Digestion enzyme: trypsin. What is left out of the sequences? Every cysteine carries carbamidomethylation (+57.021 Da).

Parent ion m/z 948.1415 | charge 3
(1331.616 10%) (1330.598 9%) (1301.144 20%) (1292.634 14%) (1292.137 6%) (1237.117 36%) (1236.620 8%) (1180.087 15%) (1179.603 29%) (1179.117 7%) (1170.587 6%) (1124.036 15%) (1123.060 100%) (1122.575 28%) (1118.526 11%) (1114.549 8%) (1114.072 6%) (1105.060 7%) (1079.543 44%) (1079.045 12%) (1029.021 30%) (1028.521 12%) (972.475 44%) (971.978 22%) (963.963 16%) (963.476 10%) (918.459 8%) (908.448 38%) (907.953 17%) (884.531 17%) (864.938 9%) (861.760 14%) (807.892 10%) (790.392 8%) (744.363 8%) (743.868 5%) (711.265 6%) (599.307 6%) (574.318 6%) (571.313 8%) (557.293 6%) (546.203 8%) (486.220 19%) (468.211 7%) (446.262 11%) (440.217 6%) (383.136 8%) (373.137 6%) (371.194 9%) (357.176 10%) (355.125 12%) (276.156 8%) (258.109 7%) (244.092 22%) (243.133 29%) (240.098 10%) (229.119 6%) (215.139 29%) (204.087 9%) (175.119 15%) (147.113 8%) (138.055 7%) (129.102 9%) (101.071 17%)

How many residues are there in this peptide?
The peptide is 26 residues long.

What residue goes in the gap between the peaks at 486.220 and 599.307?
Spacing 113.087 -> leucine or isoleucine (L/I), residue mass 113.084.

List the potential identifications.
LEQDLSTIQSIQRPDAEGASEQGLEK, probability 99%

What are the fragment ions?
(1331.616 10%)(n/a) (1330.598 9%)(y(13)) (1301.144 20%)(n/a) (1292.634 14%)(y(24)-17(2+) M+1) (1292.137 6%)(y(24)-17(2+)) (1237.117 36%)(n/a) (1236.620 8%)(y(23)(2+)) (1180.087 15%)(n/a) (1179.603 29%)(n/a) (1179.117 7%)(y(22)(2+)) (1170.587 6%)(y(22)-17(2+)) (1124.036 15%)(n/a) (1123.060 100%)(n/a) (1122.575 28%)(y(21)(2+)) (1118.526 11%)(y(11)) (1114.549 8%)(n/a) (1114.072 6%)(n/a) (1105.060 7%)(n/a) (1079.543 44%)(n/a) (1079.045 12%)(y(20)(2+)) (1029.021 30%)(n/a) (1028.521 12%)(b(9)) (972.475 44%)(y(18)(2+) M+1) (971.978 22%)(y(18)(2+)) (963.963 16%)(n/a) (963.476 10%)(y(18)-17(2+)) (918.459 8%)(y(9)) (908.448 38%)(y(17)(2+) M+1) (907.953 17%)(y(17)(2+)) (884.531 17%)(n/a) (864.938 9%)(n/a) (861.760 14%)(n/a) (807.892 10%)(y(15)(2+)) (790.392 8%)(y(7)) (744.363 8%)(y(14)(2+) M+1) (743.868 5%)(y(14)(2+)) (711.265 6%)(n/a) (599.307 6%)(b(5)) (574.318 6%)(y(5)) (571.313 8%)(a(5)) (557.293 6%)(y(5)-17) (546.203 8%)(n/a) (486.220 19%)(b(4)) (468.211 7%)(b(4)-18) (446.262 11%)(y(4)) (440.217 6%)(n/a) (383.136 8%)(n/a) (373.137 6%)(int(EQD)) (371.194 9%)(b(3)) (357.176 10%)(int(QDL)) (355.125 12%)(int(EQD-18)) (276.156 8%)(y(2)) (258.109 7%)(int(AEG)) (244.092 22%)(n/a) (243.133 29%)(b(2)) (240.098 10%)(int(AEG-18)) (229.119 6%)(n/a) (215.139 29%)(a(2)) (204.087 9%)(n/a) (175.119 15%)(n/a) (147.113 8%)(y(1)) (138.055 7%)(n/a) (129.102 9%)(y(1)-18) (101.071 17%)(imm(Q))